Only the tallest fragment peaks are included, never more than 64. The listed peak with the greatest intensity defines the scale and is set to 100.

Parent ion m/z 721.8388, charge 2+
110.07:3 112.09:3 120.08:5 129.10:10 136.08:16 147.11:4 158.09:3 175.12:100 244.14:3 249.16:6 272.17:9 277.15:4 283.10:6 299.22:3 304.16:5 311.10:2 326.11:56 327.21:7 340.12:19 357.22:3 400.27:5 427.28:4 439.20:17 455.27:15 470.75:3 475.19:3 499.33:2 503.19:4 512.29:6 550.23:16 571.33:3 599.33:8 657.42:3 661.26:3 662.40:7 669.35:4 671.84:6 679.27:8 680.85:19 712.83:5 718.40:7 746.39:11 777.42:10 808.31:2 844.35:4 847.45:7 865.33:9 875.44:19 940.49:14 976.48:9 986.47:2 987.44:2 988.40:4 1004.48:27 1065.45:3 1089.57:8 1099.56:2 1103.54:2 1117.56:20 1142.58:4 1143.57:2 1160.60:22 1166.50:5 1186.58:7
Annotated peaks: 112.09: imm. R-17; 120.08: imm. F; 158.09: y1-17; 175.12: y1; 299.22: a3; 326.11: y2; 327.21: b3; 427.28: a4; 439.20: y3; 455.27: b4; 512.29: b5; 550.23: y4-18; 571.33: a6; 599.33: b6; 679.27: y5-18; 712.83: p-18(2+); 718.40: a7; 746.39: b7; 844.35: y6; 847.45: a8; 875.44: b8; 976.48: a9; 986.47: b9-18; 987.44: b9-17; 988.40: y8; 1004.48: b9; 1089.57: a10; 1099.56: b10-18; 1117.56: b10
Top hit: RGLQGSFEELC[Trioxidation]R - 90%
PTMs: trioxidation on C11
Formula: C58H95N19O22S
Calculated monoisotopic mass: 1441.6620 Da
Bonds covered: 9 of 11
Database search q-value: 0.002
Source protein: Long-chain-fatty-acid--CoA ligase 1 (Acsl1, P41216)
Measured neutral mass: 1441.663 Da
Order not shown by the fragments: R1-L3

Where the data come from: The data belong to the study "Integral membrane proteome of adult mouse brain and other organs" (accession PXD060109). Taxon: Mus musculus. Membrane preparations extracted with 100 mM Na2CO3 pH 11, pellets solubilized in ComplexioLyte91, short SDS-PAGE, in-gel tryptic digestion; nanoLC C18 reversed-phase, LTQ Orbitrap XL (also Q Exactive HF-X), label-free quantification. Sample details: genotype: wild type; material: skeletal muscle; extract: integral membrane fraction (carbonate-extracted); time: adult. The enzyme used for digestion was trypsin.